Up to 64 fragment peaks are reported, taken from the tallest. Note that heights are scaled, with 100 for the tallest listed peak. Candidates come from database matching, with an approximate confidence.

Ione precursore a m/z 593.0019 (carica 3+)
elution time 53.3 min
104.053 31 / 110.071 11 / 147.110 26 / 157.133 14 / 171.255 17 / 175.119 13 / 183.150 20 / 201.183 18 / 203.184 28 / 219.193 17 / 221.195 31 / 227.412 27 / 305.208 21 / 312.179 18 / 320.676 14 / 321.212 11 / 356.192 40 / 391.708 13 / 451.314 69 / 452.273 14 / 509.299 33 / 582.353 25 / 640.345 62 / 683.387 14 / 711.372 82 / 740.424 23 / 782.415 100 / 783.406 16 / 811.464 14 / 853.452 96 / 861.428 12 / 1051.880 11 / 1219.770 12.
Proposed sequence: (+304.21)-FGMAAALAGTMK(+304.21)
Certainty: 0.99
Competing matches: -
Molecular formula: C65[13C]14H133N19[15N]2O20S2 | Precursor error: -2.7 ppm | Cleavages seen: 10 of 11 | Measured neutral mass: 1775.984 Da | Order not shown by the fragments: G9-T10
Fragment assignments: 782.415 is b_5+ | 853.452 is b_6+ | 711.372 is b_4+ | 451.314 is y_1+ | 640.345 is b_3+ | 509.299 is b_2+ | 104.053 is Imm-M | 582.353 is y_2+ | 740.424 is y_4+ | 305.208 is whole tag | 811.464 is y_5+ | 452.273 is b_1+

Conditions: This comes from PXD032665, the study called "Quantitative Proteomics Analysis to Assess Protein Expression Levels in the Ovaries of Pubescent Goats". The sample derives from Capra hircus. Experimental condition: strain: Anhui white goat; material: ovary; itraq mix: prepubertal and pubertal ovaries. Proteins were subjected to digestion with trypsin. Acquisition instrument: Q Exactive HF.